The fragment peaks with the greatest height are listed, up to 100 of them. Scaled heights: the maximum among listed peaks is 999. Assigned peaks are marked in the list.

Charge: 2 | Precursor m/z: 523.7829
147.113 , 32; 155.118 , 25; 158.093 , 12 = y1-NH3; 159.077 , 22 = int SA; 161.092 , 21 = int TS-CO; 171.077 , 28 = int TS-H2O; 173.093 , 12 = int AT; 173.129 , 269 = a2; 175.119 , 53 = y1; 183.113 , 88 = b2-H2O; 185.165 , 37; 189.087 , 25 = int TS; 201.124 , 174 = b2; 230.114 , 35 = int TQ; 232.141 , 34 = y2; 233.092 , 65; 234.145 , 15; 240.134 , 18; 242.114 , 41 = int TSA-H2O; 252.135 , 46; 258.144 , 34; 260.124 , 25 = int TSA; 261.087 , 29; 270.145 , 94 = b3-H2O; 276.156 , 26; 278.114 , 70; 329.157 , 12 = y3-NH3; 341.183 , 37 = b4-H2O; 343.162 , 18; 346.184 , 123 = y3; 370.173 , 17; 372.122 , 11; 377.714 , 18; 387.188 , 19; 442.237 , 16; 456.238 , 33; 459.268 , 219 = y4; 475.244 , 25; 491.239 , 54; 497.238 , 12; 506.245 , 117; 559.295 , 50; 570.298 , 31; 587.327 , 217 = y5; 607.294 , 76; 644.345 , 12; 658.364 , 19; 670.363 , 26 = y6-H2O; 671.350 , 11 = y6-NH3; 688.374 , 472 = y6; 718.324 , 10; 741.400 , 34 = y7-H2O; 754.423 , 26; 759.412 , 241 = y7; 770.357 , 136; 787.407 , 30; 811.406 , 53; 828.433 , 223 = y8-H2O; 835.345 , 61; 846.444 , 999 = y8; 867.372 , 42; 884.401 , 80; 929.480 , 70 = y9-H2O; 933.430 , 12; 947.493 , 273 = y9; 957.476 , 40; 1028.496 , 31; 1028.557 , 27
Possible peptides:
#1 VTSATQLNGR | secure, 99%
Molecular formula: C42H75N15O16 | Error: -0.4 ppm | Matched intensity: 73% | Bond coverage: 9 of 9 | Measured neutral mass: 1045.551 Da | Order not shown by the fragments: none

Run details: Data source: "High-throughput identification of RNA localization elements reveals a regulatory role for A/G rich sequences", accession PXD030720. Species of origin: Mus musculus. The sample: material: RNA pull-down eluate from differentiated neuronal cell lysate; extract: desthiobiotinylated RNA affinity purification. Proteins were proteolysed with trypsin. The instrument used was Q Exactive HF. These are deconvoluted peaks, so an ion of higher charge, the precursor included, can appear at its 1+ m/z.